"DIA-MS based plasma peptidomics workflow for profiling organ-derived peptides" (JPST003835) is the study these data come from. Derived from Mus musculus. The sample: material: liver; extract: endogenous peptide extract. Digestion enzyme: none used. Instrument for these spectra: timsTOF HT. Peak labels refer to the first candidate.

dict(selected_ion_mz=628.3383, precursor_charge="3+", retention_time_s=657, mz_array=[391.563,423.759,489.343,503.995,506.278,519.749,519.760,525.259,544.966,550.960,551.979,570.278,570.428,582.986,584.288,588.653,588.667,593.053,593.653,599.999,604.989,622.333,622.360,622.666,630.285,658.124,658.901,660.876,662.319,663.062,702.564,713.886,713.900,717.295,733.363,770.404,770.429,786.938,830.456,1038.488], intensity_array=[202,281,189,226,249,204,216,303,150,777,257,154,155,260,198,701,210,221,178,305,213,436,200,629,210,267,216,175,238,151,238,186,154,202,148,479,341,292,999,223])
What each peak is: y4 at 489.343; b10 2+ at 519.749; b11 2+ at 570.278; parent-H2O 3+ at 622.333; y11 2+ at 622.360; parent-NH3 3+ at 622.666; b13 2+ at 662.319; y13-NH3 2+ at 713.900; b10 at 1038.488
Assignment: SHSGAEARLETPSAKKLT, probability 0.90
Theoretical neutral mass: 1881.9908 Da
Precursor error: +1.2 ppm
Protein: Long-chain specific acyl-CoA dehydrogenase, mitochondrial (Acadl, P51174)
Protein positions: 28-45
Protein's organism: Mus musculus
Observed mass: 1881.993 Da
Stretches of unproven order: S1-A7, R8-E10, P12-S13, K15-T18